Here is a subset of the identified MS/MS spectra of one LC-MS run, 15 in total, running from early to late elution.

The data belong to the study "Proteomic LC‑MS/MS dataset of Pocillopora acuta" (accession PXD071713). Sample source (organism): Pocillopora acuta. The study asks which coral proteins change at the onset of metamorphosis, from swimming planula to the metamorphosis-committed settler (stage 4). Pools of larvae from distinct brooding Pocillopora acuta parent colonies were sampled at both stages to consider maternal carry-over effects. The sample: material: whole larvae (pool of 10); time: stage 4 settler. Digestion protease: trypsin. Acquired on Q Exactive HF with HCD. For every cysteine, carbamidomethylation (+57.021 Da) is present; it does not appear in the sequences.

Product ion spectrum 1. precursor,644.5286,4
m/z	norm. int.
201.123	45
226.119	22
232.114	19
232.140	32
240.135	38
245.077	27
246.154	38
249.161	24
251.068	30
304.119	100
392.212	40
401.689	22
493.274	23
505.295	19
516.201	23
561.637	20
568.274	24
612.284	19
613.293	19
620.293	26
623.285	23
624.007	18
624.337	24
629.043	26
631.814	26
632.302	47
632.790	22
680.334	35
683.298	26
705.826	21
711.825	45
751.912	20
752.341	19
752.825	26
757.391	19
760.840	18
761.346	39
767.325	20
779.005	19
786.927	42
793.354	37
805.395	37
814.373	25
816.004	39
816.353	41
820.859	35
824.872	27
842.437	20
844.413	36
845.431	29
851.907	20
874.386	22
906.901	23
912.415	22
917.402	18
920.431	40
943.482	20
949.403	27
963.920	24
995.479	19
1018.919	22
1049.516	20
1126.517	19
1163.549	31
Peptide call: IQCHGSFCYCVDKDGNEISGTK (90%)
Precursor neutral mass: 2574.085 Da
Assigned peaks: 392.21 [y4]; 505.30 [y5]; 631.81 [y12^2]; 683.30 [b6]; 711.83 [y13^2]; 793.35 [y14^2]; 805.40 [y8]; 920.43 [y9]; 1018.92 [y18^2]; 1163.55 [y11]

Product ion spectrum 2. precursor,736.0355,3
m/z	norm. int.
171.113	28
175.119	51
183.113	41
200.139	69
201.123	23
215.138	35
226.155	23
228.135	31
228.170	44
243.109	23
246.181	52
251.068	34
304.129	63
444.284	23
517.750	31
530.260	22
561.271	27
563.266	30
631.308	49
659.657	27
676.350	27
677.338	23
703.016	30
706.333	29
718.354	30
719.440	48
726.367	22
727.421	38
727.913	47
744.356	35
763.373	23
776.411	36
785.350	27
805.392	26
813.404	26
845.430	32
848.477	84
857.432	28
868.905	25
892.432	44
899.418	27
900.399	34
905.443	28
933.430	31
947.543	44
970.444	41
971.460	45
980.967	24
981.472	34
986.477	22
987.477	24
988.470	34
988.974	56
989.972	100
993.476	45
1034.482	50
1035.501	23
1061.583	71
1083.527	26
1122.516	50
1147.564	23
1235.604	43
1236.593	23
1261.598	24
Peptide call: VKIEDEEKLETSELSDDVK (99%)
Precursor neutral mass: 2205.085 Da
Assigned peaks: 228.17 [b2]; 246.18 [y2]; 563.27 [y5]; 676.35 [y6]; 703.02 [y18^3]; 805.39 [y7]; 857.43 [b15-NH3^2]; 868.91 [y15^2]; 892.43 [y8]; 933.43 [y16^2]; 980.97 [b17^2]; 981.47 [b17^2+i]; 989.97 [y17^2]; 993.48 [y9]; 1122.52 [y10]; 1235.60 [y11]

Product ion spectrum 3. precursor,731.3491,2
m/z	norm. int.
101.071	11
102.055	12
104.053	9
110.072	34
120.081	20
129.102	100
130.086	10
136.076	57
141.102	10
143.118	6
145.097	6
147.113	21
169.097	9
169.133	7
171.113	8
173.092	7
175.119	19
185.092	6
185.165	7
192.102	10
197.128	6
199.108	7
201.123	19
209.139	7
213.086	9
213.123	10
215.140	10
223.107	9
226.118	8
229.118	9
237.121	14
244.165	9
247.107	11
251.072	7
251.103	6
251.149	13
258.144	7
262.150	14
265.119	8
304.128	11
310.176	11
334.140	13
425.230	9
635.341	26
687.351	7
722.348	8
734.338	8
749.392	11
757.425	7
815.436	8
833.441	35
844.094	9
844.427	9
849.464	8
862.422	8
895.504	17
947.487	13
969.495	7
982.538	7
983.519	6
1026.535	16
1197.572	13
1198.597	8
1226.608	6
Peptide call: YTSYNPTPDYIK (90%)
Precursor neutral mass: 1460.684 Da
Assigned peaks: 129.10 [y1-H2O]; 130.09 [y1-NH3]; 136.08 [imm. Y]; 147.11 [y1]; 237.12 [a2]; 247.11 [b2-H2O]; 265.12 [b2]; 334.14 [b3-H2O]; 635.34 [y5]; 722.35 [parent-H2O^2]; 815.44 [y7-H2O]; 833.44 [y7]; 947.49 [y8]; 1197.57 [y10]

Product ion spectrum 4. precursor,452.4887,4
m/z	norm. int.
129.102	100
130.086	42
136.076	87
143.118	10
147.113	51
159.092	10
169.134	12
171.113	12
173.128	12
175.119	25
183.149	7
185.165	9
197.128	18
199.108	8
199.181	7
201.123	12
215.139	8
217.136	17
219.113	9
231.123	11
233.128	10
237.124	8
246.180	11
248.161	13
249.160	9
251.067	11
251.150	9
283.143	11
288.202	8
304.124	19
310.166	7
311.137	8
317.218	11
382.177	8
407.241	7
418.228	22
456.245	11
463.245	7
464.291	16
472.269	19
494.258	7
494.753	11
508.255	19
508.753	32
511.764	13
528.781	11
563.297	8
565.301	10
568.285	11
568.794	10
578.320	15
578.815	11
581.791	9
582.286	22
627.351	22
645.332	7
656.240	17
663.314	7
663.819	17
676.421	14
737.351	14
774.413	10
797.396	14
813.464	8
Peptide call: QLKHEPYHFYFAVK (99%)
Precursor neutral mass: 1805.926 Da
Assigned peaks: 129.10 [y1-H2O]; 130.09 [y1-NH3]; 136.08 [imm. Y]; 147.11 [y1]; 246.18 [y2]; 310.17 [b5-NH3^2]; 317.22 [y3]; 382.18 [YFA internal]; 456.25 [y7^2]; 464.29 [y4]; 508.26 [b8-H2O^2]; 508.75 [b8-NH3^2]; 581.79 [b9-H2O^2]; 582.29 [b9-NH3^2]; 627.35 [y5]; 663.31 [b10-H2O^2]; 663.82 [b10-NH3^2]; 737.35 [b11-NH3^2]; 774.41 [y6]

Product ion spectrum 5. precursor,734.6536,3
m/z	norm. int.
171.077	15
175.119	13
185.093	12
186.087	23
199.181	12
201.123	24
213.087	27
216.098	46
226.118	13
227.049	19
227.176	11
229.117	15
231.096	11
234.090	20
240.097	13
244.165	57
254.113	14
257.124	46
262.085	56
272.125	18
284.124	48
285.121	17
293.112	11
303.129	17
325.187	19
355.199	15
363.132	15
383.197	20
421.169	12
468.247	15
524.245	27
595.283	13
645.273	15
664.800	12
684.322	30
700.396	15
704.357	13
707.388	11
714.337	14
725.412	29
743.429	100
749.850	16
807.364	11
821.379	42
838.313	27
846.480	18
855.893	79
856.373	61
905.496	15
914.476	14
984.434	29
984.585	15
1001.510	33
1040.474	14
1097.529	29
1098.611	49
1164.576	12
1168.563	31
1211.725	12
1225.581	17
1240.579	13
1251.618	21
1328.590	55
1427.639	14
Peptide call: TCTEPDAVCALYHSESSFK (99%)
Precursor neutral mass: 2200.939 Da
Assigned peaks: 234.09 [a2]; 262.09 [b2]; 284.12 [PDA internal]; 363.13 [b3]; 468.25 [y4]; 664.80 [y11^2]; 684.32 [y6]; 714.34 [y12^2]; 749.85 [y13^2]; 807.36 [y14^2]; 821.38 [y7]; 855.89 [y15^2]; 984.43 [y8]; 1097.53 [y9]; 1168.56 [y10]; 1328.59 [y11]

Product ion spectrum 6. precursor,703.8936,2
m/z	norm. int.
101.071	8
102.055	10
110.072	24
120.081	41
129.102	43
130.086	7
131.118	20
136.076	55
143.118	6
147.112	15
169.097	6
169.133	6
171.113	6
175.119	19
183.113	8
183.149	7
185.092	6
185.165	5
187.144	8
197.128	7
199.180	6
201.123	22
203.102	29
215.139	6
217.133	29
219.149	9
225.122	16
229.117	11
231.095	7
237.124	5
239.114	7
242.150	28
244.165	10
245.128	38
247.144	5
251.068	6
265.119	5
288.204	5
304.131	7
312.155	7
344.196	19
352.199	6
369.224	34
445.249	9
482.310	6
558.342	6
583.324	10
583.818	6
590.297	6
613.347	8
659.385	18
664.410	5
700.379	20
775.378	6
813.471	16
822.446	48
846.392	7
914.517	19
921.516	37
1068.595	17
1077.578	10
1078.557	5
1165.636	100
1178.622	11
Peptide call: IQPFVYTIQAAR (99%)
Precursor neutral mass: 1405.773 Da
Assigned peaks: 101.07 [imm. Q]; 120.08 [imm. F]; 136.08 [imm. Y]; 175.12 [y1]; 187.14 [TI-CO internal]; 197.13 [TI-H2O internal]; 215.14 [TI internal]; 217.13 [PF-CO internal]; 219.15 [FV-CO internal]; 225.12 [b2-NH3]; 237.12 [YT-CO internal]; 242.15 [b2]; 245.13 [PF internal]; 247.14 [FV internal]; 265.12 [YT internal]; 344.20 [PFV internal]; 445.25 [y4]; 558.34 [y5]; 583.32 [y10^2]; 659.39 [y6]; 822.45 [y7]; 921.52 [y8]; 1068.60 [y9]; 1165.64 [y10]

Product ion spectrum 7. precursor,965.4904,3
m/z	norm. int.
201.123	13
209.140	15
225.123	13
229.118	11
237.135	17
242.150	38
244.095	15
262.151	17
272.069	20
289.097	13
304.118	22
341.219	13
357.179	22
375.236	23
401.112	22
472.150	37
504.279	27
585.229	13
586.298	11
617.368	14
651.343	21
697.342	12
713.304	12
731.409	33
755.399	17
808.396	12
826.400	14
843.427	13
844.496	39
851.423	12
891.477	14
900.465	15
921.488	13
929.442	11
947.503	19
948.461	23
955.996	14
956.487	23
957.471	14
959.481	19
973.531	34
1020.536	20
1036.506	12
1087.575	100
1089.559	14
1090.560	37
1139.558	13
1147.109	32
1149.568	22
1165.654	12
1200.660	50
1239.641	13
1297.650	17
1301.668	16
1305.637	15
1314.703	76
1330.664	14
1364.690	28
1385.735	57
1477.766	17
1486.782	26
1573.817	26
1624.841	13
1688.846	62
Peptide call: QCEAILGQQELFLSKEESGATVETVK (90%)
Precursor neutral mass: 2893.449 Da
Assigned peaks: 272.07 [b2-NH3]; 289.10 [b2]; 401.11 [b3-NH3]; 472.15 [b4-NH3]; 585.23 [b5-NH3]; 697.34 [b6-H2O]; 891.48 [y9]; 929.44 [b16-NH3^2]; 959.48 [parent-H2O^3]; 1020.54 [y10]; 1090.56 [y20^2]; 1147.11 [y21^2]; 1149.57 [y11]; 1364.69 [y13]; 1477.77 [y14]; 1624.84 [y15]

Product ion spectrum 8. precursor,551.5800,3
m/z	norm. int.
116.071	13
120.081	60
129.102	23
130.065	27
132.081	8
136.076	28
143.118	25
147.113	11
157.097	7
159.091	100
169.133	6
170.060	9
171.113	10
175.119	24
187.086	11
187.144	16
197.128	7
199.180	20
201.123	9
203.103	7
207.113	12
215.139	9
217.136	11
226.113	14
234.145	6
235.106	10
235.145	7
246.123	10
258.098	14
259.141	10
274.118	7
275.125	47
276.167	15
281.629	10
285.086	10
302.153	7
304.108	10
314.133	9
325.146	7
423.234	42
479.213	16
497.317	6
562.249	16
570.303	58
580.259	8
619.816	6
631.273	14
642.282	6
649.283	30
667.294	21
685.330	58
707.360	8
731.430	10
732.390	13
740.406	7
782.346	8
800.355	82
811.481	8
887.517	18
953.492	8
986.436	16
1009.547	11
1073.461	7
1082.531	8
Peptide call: HHGFTSWDDFFTR (99%)
Precursor neutral mass: 1651.718 Da
Assigned peaks: 120.08 [imm. F]; 159.09 [imm. W]; 175.12 [y1]; 246.12 [SW-CO internal]; 259.14 [y2-NH3]; 274.12 [SW internal]; 275.13 [b2]; 276.17 [y2]; 281.63 [b5-H2O^2]; 314.13 [b3-H2O]; 325.15 [b6-H2O^2]; 423.23 [y3]; 479.21 [b4]; 562.25 [b5-H2O]; 570.30 [y4]; 580.26 [b5]; 649.28 [b6-H2O]; 667.29 [b6]; 685.33 [y5]; 782.35 [y6-H2O]; 800.36 [y6]; 986.44 [y7]; 1073.46 [y8]

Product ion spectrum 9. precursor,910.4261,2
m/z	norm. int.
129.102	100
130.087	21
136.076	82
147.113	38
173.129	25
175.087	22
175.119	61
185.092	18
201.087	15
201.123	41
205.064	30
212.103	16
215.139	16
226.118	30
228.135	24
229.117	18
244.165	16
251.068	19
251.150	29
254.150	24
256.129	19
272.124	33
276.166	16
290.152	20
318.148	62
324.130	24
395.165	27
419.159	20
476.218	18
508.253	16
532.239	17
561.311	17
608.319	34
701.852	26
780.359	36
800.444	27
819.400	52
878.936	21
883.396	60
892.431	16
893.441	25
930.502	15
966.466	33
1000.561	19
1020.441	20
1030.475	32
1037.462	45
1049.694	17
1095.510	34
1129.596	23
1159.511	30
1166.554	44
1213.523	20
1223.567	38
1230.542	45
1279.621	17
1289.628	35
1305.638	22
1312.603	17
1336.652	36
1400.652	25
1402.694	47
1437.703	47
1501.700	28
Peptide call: DAHALVVCTEWDEFK (90%)
Precursor neutral mass: 1818.838 Da
Assigned peaks: 129.10 [y1-H2O]; 130.09 [y1-NH3]; 147.11 [y1]; 324.13 [b3]; 395.17 [b4]; 508.25 [b5]; 1213.52 [y9]; 1312.60 [y10]
Further peaks fit a co-eluting peptide: M(+15.99)GITGLAEFPYAM(+15.99)ETR (2+, m/z 909.92): 175.12 [y1]; 205.06 [b2]; 276.17 [y2]; 318.15 [b3]; 476.22 [b5]; 883.40 [y7]; 1030.48 [y8]; 1159.51 [y9]; 1230.54 [y10]; 1400.65 [y12]; 1501.70 [y13]

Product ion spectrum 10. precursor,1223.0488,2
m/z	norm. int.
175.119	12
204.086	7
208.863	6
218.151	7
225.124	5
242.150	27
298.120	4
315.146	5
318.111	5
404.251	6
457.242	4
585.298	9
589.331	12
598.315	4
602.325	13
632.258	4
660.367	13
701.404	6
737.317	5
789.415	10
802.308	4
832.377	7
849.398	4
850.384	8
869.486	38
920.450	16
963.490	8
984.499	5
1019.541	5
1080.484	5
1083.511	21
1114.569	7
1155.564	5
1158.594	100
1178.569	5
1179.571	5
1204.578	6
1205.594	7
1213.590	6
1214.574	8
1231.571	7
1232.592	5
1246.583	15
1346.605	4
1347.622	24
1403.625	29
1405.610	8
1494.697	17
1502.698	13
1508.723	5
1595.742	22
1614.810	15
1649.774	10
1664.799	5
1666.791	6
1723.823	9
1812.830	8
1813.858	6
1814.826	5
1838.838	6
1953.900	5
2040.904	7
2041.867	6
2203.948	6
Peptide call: LQYSDDGATFTYYMEAGQSVAK (99%)
Precursor neutral mass: 2444.083 Da
Assigned peaks: 218.15 [y2]; 225.12 [b2-NH3]; 242.15 [b2]; 404.25 [y4]; 589.33 [y6]; 660.37 [y7]; 789.42 [y8]; 920.45 [y9]; 1080.48 [b10-H2O]; 1083.51 [y10]; 1246.58 [y11]; 1347.62 [y12]; 1494.70 [y13]; 1595.74 [y14]; 1649.77 [y15-NH3]; 1666.79 [y15]; 1723.82 [y16]; 1838.84 [y17]; 2040.90 [y19]; 2041.87 [b18]; 2203.95 [y20]

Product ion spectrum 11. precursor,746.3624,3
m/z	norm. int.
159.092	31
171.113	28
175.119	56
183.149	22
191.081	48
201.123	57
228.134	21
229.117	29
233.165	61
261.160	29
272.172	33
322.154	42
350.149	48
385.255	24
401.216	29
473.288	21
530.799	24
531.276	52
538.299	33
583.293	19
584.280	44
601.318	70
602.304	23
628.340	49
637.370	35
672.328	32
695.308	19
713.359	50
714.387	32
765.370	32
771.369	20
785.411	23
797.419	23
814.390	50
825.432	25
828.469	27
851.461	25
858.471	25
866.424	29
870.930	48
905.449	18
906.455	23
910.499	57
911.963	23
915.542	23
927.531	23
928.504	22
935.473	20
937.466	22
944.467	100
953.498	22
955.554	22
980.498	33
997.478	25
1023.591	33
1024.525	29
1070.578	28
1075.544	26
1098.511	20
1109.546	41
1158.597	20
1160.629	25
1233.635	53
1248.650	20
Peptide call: YWFLSDSYDDLQYIRPR (99%)
Precursor neutral mass: 2236.065 Da
Assigned peaks: 159.09 [imm. W]; 175.12 [y1]; 272.17 [y2]; 322.15 [a2]; 350.15 [b2]; 473.29 [y7^2]; 530.80 [y8^2]; 713.36 [y11^2]; 814.39 [y13^2]; 870.93 [y14^2]; 944.47 [y15^2]; 1158.60 [y9-NH3]

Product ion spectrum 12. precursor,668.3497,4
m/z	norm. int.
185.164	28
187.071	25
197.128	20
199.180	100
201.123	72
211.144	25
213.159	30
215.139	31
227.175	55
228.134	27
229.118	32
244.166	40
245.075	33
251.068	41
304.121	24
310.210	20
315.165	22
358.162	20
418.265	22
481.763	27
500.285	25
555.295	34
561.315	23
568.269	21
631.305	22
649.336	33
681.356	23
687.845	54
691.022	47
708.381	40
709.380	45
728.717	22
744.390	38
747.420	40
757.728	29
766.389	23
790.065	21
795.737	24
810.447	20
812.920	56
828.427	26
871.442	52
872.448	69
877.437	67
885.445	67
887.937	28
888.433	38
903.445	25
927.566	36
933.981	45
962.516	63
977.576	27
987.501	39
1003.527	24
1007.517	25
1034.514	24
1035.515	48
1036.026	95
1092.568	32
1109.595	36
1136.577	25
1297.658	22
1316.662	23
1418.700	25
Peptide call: TALNSLGFLEHILSDRPANGNFQR (98%)
Precursor neutral mass: 2669.370 Da
Assigned peaks: 315.17 [LNS internal]; 631.31 [y11^2]; 687.85 [y12^2]; 691.02 [y18^3]; 728.72 [y19^3]; 744.39 [y13^2]; 757.73 [y20^3]; 790.07 [b22^3]; 795.74 [y21^3]; 812.92 [y14^2]; 877.44 [y15^2]; 903.45 [y8]; 933.98 [y16^2]; 1007.52 [y17^2]; 1036.03 [y18^2]; 1092.57 [y19^2]

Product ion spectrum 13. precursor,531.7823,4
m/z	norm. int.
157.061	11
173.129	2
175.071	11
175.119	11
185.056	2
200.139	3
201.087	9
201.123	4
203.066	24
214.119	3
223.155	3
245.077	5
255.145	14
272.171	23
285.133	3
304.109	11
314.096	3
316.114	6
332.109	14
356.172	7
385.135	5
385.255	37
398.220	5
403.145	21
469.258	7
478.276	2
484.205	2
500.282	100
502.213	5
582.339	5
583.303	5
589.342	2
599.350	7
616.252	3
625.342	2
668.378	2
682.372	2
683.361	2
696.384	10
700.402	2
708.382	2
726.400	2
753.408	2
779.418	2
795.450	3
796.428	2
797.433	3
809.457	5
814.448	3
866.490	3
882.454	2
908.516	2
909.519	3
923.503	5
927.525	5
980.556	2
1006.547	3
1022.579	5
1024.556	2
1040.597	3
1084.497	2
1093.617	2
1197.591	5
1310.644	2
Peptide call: SDEAVNLAFHILNTVDIPR (99%)
Precursor neutral mass: 2123.100 Da
Assigned peaks: 173.13 [TV-CO internal]; 175.07 [a2]; 175.12 [y1]; 185.06 [b2-H2O]; 201.09 [EA internal]; 201.12 [TV internal]; 203.07 [b2]; 214.12 [VN internal]; 245.08 [DE internal]; 255.15 [y2-NH3]; 272.17 [y2]; 285.13 [FH internal]; 314.10 [b3-H2O]; 316.11 [DEA internal]; 332.11 [b3]; 356.17 [AFH internal]; 385.14 [b4-H2O]; 385.26 [y3]; 398.22 [FHI internal]; 403.15 [b4]; 469.26 [LAFH internal]; 478.28 [HILN internal]; 484.21 [b5-H2O]; 500.28 [y4]; 502.21 [b5]; 589.34 [y10^2]; 599.35 [y5]; 616.25 [b6]; 700.40 [y6]; 796.43 [y7-H2O]; 814.45 [y7]; 909.52 [y8-H2O]; 927.53 [y8]; 1084.50 [b10]; 1197.59 [b11]

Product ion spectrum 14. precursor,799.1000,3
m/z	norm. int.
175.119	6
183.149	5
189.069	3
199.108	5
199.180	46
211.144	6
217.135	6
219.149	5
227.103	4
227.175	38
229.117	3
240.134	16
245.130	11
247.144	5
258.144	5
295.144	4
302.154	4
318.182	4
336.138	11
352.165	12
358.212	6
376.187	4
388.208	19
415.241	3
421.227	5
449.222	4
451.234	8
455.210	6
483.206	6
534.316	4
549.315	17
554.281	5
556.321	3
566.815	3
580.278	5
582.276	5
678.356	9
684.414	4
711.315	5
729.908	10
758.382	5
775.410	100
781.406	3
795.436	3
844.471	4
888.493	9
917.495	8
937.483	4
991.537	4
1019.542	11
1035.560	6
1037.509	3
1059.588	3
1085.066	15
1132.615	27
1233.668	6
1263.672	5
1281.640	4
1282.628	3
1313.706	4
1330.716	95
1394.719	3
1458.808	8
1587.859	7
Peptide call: ILMGFFVEKPTPFIPEFLNR (99%)
Precursor neutral mass: 2394.278 Da
Assigned peaks: 175.12 [y1]; 183.15 [IP-CO internal]; 189.07 [MG internal]; 199.11 [PT internal]; 199.18 [a2]; 211.14 [IP internal]; 217.14 [LM-CO internal]; 219.15 [FV-CO internal]; 227.10 [PE internal]; 227.18 [b2]; 229.12 [VE internal]; 240.13 [EK-H2O internal]; 245.13 [LM internal]; 247.14 [FV internal]; 258.14 [EK internal]; 295.14 [FF internal]; 302.15 [LMG internal]; 336.14 [MGF internal]; 352.17 [GFF internal]; 358.21 [b3]; 376.19 [FVE internal]; 388.21 [y6^2]; 415.24 [b4]; 449.22 [LMGF internal]; 451.23 [GFFV internal]; 483.21 [MGFF internal]; 549.32 [y4]; 566.82 [y9^2]; 678.36 [y5]; 729.91 [y12^2]; 758.38 [y6-NH3]; 775.41 [y6]; 888.49 [y7]; 917.50 [y15^2]; 937.48 [b8]; 1019.54 [y17^2]; 1035.56 [y8]; 1085.07 [y18^2]; 1132.62 [y9]; 1233.67 [y10]; 1263.67 [b11]; 1330.72 [y11]; 1458.81 [y12]; 1587.86 [y13]

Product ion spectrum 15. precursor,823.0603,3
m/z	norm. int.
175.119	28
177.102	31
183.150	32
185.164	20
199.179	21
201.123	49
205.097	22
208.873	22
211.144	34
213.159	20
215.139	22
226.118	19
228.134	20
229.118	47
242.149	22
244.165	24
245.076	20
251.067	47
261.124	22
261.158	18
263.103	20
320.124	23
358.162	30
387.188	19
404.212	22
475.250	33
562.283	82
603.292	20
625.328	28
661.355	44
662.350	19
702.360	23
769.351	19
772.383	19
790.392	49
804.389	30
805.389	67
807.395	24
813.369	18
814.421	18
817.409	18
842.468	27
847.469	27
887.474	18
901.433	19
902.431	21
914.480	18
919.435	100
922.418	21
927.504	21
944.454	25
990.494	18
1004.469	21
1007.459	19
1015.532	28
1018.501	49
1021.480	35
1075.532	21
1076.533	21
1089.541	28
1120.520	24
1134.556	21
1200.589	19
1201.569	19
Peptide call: GFDPFMNLVLDEAVEEVSAQEK (99%)
Precursor neutral mass: 2466.159 Da
Assigned peaks: 177.10 [a2]; 205.10 [b2]; 320.12 [b3]; 358.16 [LDE internal]; 387.19 [y3-NH3]; 404.21 [y3]; 475.25 [y4]; 562.28 [y5]; 603.29 [PFMNL internal]; 661.36 [y6]; 702.36 [PFMNLV internal]; 772.38 [y7-H2O]; 790.39 [y7]; 901.43 [y8-H2O]; 902.43 [y8-H2O+i]; 919.44 [y8]; 922.42 [b8]; 1018.50 [y9]; 1021.48 [b9]; 1089.54 [y10]; 1134.56 [b10]; 1201.57 [y11-NH3]